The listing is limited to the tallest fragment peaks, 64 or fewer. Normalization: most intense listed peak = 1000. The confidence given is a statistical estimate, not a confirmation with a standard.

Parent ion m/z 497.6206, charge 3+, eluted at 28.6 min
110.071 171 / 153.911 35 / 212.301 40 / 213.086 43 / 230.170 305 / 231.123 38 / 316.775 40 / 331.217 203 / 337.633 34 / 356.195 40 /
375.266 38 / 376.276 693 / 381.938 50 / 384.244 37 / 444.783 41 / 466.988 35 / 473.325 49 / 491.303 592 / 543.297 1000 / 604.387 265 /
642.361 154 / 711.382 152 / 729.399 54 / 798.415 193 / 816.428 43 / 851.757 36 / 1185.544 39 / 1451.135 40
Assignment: (tmt)-TPDVSSALDK(tmt), probability 99%
Error: +0.4 ppm
Bonds covered: 8 of 9
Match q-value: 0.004
Protein match: Apolipoprotein C-I (APOC1, P02654)
Position in protein: 27-36
Precursor neutral mass: 1489.840 Da
Specificity: one end was not made by the enzyme
Residues the ladder does not order: P2-D3
Marked peaks:
543.30 → b3
376.28 → y1
491.30 → y2
230.17 → cleaved tag
604.39 → y3
331.22 → b1
798.42 → b6-H2O
642.36 → b4
711.38 → b5-H2O
729.40 → b5
213.09 → internal PD
816.43 → b6

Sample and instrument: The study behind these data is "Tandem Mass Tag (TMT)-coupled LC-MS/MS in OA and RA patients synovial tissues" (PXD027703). The sample comes from Homo sapiens. Experimental condition: run type: fraction series; material: synovial tissue; mixed groups: rheumatoid arthritis pools and osteoarthritis pools; extract: high pH reversed-phase peptide fraction. The protease used was trypsin. Mass spectrometer: Q Exactive. Fragmentation method: HCD.